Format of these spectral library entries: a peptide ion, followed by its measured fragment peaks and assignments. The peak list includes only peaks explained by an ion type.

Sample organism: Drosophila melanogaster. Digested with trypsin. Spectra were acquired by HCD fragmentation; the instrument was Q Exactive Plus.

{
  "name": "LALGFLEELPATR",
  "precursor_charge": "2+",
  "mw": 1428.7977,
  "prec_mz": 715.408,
  "peaks": [[102.055,0.14,"E immonium"],[120.081,0.74,"F immonium"],[145.097,0.16,"int(AT-CO)"],[157.134,0.37,"a2"],[171.113,0.13,"int(LG)"],[173.092,0.08,"int(AT)"],[175.119,0.28,"y1"],[185.129,0.67,"b2"],[215.139,0.08,"int(LE-CO)"],[233.165,0.11,"int(FL-CO)"],[242.150,0.12,"int(ALG)"],[243.134,0.09,"int(LE)"],[261.160,0.09,"int(FL)"],[298.212,0.08,"b3"],[318.181,0.31,"int(LGF)"],[355.234,0.09,"b4"],[389.219,0.30,"int(ALGF)"],[431.266,0.08,"int(LGFL)"],[444.257,0.71,"y4"],[474.308,0.22,"a5"],[502.303,0.20,"b5"],[557.341,0.39,"y5"],[686.383,0.43,"y6"],[797.415,0.09,"y7-H2O"],[815.426,0.96,"y7"],[928.510,1.00,"y8"],[1075.575,0.35,"y9"],[1132.599,0.77,"y10"],[1245.684,0.19,"y11"]]
}
Confidence: 99%

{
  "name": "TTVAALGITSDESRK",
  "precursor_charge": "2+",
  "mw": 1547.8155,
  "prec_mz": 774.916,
  "peaks": [[129.103,0.28,"y1-H2O"],[130.086,0.10,"y1-NH3"],[147.113,0.12,"y1"],[185.092,0.13,"b2-H2O"],[203.103,0.10,"b2"],[242.149,0.08,"int(VAA)"],[284.161,0.25,"b3-H2O"],[302.172,0.07,"b3"],[373.208,0.13,"b4"],[390.246,0.06,"y3"],[426.235,0.16,"b5-H2O"],[444.247,0.17,"b5"],[539.319,0.09,"b6-H2O"],[557.332,0.06,"b6"],[588.813,0.06,"y11++"],[624.333,0.15,"y12++"],[634.318,0.06,"y5"],[673.868,0.19,"y13++"],[721.348,0.10,"y6"],[765.910,0.13,"p-H2O++"],[822.396,0.30,"y7"],[935.479,0.17,"y8"],[992.501,1.00,"y9"],[1105.587,0.35,"y10"],[1176.618,0.26,"y11"],[1247.660,0.24,"y12"],[1346.734,0.07,"y13"]]
}
Confidence: 99%

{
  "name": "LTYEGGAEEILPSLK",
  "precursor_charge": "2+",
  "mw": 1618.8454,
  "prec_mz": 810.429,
  "peaks": [[129.102,0.23,"y1-H2O"],[130.086,0.10,"y1-NH3"],[136.076,0.71,"Y immonium"],[147.113,0.16,"y1"],[173.129,0.05,"int(SL-CO)"],[187.144,0.21,"a2"],[197.129,0.17,"b2-H2O"],[201.124,0.07,"int(SL)"],[215.139,0.27,"b2"],[237.124,0.10,"int(TY-CO)"],[260.197,0.10,"y2"],[265.118,0.21,"int(TY)"],[293.113,0.29,"int(YE)"],[347.229,0.07,"y3"],[350.134,0.07,"int(YEG)"],[360.191,0.31,"b3-H2O"],[394.161,0.08,"int(TYE)"],[426.271,0.06,"y4-H2O"],[444.282,1.00,"y4"],[479.251,0.06,"a4"],[507.246,0.09,"b4"],[557.366,0.28,"y5"],[670.451,0.09,"y6"],[703.367,0.07,"y13++"],[799.491,0.13,"y7"],[801.418,0.09,"p-H2O++"],[928.536,0.22,"y8"],[950.414,0.05,"b9"],[999.571,0.09,"y9"],[1056.596,0.25,"y10"],[1113.614,0.81,"y11"],[1224.648,0.07,"y12-H2O"],[1242.659,0.31,"y12"],[1405.716,0.19,"y13"]]
}
Confidence: 99%

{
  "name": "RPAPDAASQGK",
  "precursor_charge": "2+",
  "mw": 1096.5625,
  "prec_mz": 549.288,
  "peaks": [[84.045,0.08,"Q-NH3 immonium"],[84.081,0.39,"K-NH3 immonium"],[101.071,0.21,"Q immonium"],[101.108,0.08,"K immonium"],[129.102,0.73,"y1-H2O"],[130.087,0.18,"y1-NH3"],[147.113,0.42,"y1"],[186.124,0.27,"y2-H2O"],[204.134,0.79,"y2"],[254.161,0.11,"b2"],[314.183,0.15,"y3-H2O"],[315.166,0.16,"y3-NH3"],[325.198,0.13,"b3"],[332.193,0.25,"y3"],[374.690,0.10,"b8-H2O++"],[419.224,0.19,"y4"],[476.237,0.13,"b10++"],[490.261,0.07,"y5"],[537.277,0.41,"b5"],[540.285,0.59,"p-H2O++"],[540.777,1.00,"p-NH3++"],[561.298,0.29,"y6"],[608.316,0.09,"b6"],[651.358,0.11,"a7"],[679.352,0.44,"b7"],[748.376,0.12,"b8-H2O"],[766.381,0.32,"b8"],[773.379,0.09,"y8"],[844.418,0.07,"y9"],[894.444,0.56,"b9"],[941.468,0.16,"y10"],[951.461,0.26,"b10"]]
}
Confidence: 99%

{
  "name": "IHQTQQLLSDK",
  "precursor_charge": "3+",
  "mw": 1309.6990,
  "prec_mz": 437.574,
  "peaks": [[101.071,0.52,"Q immonium"],[110.072,0.32,"H immonium"],[129.102,0.89,"y1-H2O"],[130.087,0.22,"y1-NH3"],[147.113,0.51,"y1"],[173.129,0.07,"int(LS-CO)"],[183.113,0.12,"int(LS-H2O)"],[199.181,0.09,"int(LL-CO)"],[201.123,0.13,"int(LS)"],[227.176,0.07,"int(LL)"],[251.150,0.32,"b2"],[262.140,0.24,"y2"],[266.125,0.07,"int(HQ)"],[295.657,0.21,"b5-H2O++"],[304.662,0.23,"b5++"],[343.199,0.11,"y6-H2O++"],[349.172,0.65,"y3"],[368.690,0.11,"b6++"],[379.208,0.15,"b3"],[444.246,0.07,"y4-H2O"],[462.256,1.00,"y4"],[480.256,0.14,"b4"],[575.340,0.37,"y5"],[608.315,0.20,"b5"],[686.371,0.19,"y6-NH3"],[703.399,0.10,"y6"],[736.374,0.18,"b6"]]
}
Confidence: 99%

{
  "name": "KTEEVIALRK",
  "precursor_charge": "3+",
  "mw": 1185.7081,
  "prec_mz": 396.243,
  "peaks": [[84.045,0.05,"E-H2O immonium"],[84.081,0.43,"K-NH3 immonium"],[86.097,1.00,"L/I immonium"],[129.102,0.42,"y1-H2O"],[130.087,0.12,"y1-NH3"],[147.113,0.20,"y1"],[300.714,0.06,"y5++"],[303.214,0.04,"y2"],[360.140,0.04,"int(TEE)"],[390.568,0.19,"p-NH3+++"],[416.298,0.13,"y3"],[471.209,0.05,"b4-NH3"],[479.295,0.04,"y8++"],[487.335,0.39,"y4"],[488.235,0.08,"b4"],[529.814,0.07,"y9++"],[559.310,0.04,"a5"],[569.295,0.04,"b5-H2O"],[570.277,0.05,"b5-NH3"],[587.304,0.18,"b5"],[600.420,0.13,"y5"]]
}
Confidence: 99%